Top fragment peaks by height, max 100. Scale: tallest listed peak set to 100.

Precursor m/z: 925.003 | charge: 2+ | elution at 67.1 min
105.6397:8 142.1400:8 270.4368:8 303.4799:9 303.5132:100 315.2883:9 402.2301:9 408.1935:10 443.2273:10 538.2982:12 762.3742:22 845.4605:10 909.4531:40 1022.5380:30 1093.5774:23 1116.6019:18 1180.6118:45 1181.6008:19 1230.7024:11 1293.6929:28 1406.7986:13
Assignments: 909.4531 y9, 1022.5380 y10 +I, 1093.5774 y11 +A, 1180.6118 y12 +S, 1293.6929 y13 +L, 443.2273 b5, 845.4605 y9-CH4SO, 538.2982 b6-H2O
Ranking:
1. LGANSLLSAIFGGM(+15.99)VTGPK, probability 0.90
Modifications: oxidation on M14; Chemical formula: C82H137N21O25S; Calculated mass: 1847.9815 Da; Matched intensity: 45%; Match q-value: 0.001; Observed mass: 1847.991 Da

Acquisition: Organism(s): Cohnella sp. Enzyme: trypsin. Spectra from Q Exactive HF, fragmentation method HCD.